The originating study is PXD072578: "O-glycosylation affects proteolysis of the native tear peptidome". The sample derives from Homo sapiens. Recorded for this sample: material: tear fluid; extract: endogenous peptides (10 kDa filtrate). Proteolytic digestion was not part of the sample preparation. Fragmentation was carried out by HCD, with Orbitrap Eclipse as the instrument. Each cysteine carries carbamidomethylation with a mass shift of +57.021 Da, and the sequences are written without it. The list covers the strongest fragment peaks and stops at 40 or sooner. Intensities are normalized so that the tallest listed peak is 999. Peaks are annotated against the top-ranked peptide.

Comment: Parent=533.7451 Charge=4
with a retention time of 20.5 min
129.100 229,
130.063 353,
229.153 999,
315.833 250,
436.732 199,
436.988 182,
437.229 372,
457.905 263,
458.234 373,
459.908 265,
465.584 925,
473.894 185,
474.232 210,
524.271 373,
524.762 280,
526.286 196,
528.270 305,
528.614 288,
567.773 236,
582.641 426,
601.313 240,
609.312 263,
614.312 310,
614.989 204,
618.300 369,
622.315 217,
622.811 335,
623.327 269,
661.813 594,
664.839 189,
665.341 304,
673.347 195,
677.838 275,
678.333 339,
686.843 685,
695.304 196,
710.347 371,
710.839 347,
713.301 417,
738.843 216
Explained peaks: 567.77 y10++, 618.30 y11++, 661.81 y12++, 710.35 y13++, 473.89 y13+++, 738.84 y14++, 713.30 b7, 710.84 b14-H2O++, 474.23 y13+++ 13C
Matches:
1. SSHGWTGPSTGVRQGSHHEQ (90%)
PTMs: none; Chemical formula: C88H130N32O31; Precursor error: -3.1 ppm; Bonds covered: 5 of 19; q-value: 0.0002; Taxon: Homo sapiens